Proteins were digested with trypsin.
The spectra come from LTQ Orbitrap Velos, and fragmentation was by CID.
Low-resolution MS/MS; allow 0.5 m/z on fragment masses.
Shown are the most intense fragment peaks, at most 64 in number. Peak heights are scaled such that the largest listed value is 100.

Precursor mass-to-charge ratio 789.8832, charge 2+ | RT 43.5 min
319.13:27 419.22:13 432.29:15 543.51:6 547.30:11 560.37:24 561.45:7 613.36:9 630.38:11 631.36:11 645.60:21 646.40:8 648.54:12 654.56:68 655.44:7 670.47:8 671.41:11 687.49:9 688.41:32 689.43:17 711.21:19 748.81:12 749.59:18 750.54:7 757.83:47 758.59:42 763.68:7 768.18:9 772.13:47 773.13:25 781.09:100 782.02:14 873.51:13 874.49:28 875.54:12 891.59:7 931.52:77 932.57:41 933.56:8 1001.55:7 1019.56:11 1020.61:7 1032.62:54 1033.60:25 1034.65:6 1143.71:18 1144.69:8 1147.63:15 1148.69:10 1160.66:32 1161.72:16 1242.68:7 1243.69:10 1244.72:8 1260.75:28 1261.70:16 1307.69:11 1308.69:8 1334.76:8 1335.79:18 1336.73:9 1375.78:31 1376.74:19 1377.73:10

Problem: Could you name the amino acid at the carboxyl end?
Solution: The residue is lysine (K).

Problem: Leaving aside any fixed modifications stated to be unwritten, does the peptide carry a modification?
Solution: Yes. Reportable: oxidation on M4.

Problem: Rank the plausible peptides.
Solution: TGIM(+15.99)QTGWQQIDGK [high, 99%]

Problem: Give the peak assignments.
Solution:
| m/z | ion |
|---|---|
| 319.13 | y3 |
| 419.22 | b4 |
| 432.29 | y4 |
| 547.30 | b5 |
| 560.37 | y5 |
| 561.45 | y5 iso1 |
| 630.38 | b6-H2O |
| 631.36 | b6-NH3 |
| 654.56 | y11²⁺ |
| 670.47 | y6-H2O |
| 671.41 | y6-NH3 |
| 688.41 | y6 |
| 689.43 | y6 iso1 |
| 781.09 | precursor-H2O²⁺ |
| 873.51 | b8-H2O |
| 874.49 | y7 |
| 875.54 | y7 iso1 |
| 891.59 | b8 |
| 931.52 | y8 |
| 932.57 | y8 iso1 |
| 1001.55 | b9-H2O |
| 1019.56 | b9 |
| 1020.61 | b9 iso1 |
| 1032.62 | y9 |
| 1033.60 | y9 iso1 |
| 1147.63 | b10 |
| 1148.69 | b10 iso1 |
| 1160.66 | y10 |
| 1161.72 | y10 iso1 |
| 1242.68 | b11-H2O |
| 1243.69 | b11-NH3 |
| 1244.72 | b11-NH3 iso1 |
| 1260.75 | b11 |
| 1261.70 | b11 iso1 |
| 1307.69 | y11 |
| 1308.69 | y11 iso1 |
| 1375.78 | b12 |
| 1376.74 | b12 iso1 |

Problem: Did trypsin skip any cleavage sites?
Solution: Zero missed sites.

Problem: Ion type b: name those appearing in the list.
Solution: b4, b5, b8, b9, b10, b11 and b12.

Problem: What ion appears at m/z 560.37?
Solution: The ion observed at m/z 560.37 is y5. It represents the last 5 residues (QIDGK), charge 1+.